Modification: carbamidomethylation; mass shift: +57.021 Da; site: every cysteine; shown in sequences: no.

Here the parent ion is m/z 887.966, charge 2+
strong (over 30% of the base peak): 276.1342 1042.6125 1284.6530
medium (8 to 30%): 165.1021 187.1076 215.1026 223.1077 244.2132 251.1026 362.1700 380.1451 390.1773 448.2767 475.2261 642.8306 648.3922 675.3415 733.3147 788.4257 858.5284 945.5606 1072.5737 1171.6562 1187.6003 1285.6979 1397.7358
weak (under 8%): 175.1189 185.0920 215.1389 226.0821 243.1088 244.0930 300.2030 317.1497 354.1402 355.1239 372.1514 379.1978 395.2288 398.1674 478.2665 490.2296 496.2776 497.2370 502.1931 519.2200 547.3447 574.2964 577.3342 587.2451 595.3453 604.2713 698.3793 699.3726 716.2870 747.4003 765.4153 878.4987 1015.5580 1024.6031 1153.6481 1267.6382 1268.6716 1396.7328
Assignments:
y4 448.2767
y5 +V 547.3447
y6 +T 648.3922
y8 +PI 858.5284
y9 +S 945.5606
y10 +P 1042.6125
y11 +E 1171.6562
y12 +N 1285.6979
b2 +DV 215.1026
b3 +F 362.1700
b4 +Q 490.2296
b5 +N 604.2713
b6 +E 733.3147
y10-H2O 1024.6031
y11-H2O 1153.6481
y12-NH3 1268.6716
y13-NH3 1396.7328
y13-H2O^2 698.3793
b5-NH3 587.2451
b6-NH3 716.2870
a2 187.1076
PS internal 185.0920
IT internal 215.1389
NE-H2O internal 226.0821
QN internal 243.1088
NE internal 244.0930
FQ internal 276.1342
QNE-H2O internal 354.1402
QNE internal 372.1514
FQN internal 390.1773
PSPI internal 395.2288
PSPIT internal 496.2776
FQNE internal 519.2200
PSPITV internal 595.3453
Peptide matches:
* DVFQNEPSPITVSTIK (confident)
Modified residues: none; Elemental formula: C79H127N19O27; Bond coverage: 10 of 15; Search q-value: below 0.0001; From protein: V-type proton ATPase subunit (EHI_106350, C4M399); Position in protein: 55-70; Species: Entamoeba histolytica; Neutral mass: 1773.917 Da
Probably mixed in: SYELPDGQVITVGNER, charge 2, m/z 888.94; its peaks: y1 175.1189, b2 251.1026, b3 380.1451, y4 475.2261, y5 574.2964, y6 675.3415, y7 788.4257, y9 1015.5580, y10 1072.5737, y11 1187.6003, y12 1284.6530, y13 1397.7358

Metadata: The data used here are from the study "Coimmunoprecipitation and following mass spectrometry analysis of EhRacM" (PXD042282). The sample originates from Entamoeba histolytica HM-1:IMSS. Conditions of this sample: strain: HM-1:IMSS; material: trophozoites; genotype: empty vector (pEhEx-HA mock); treatment: DSP crosslinking; medium: BIS medium; extract: anti-HA co-immunoprecipitation eluate. The enzyme used for digestion was trypsin. The measurements were made on Orbitrap Fusion Lumos.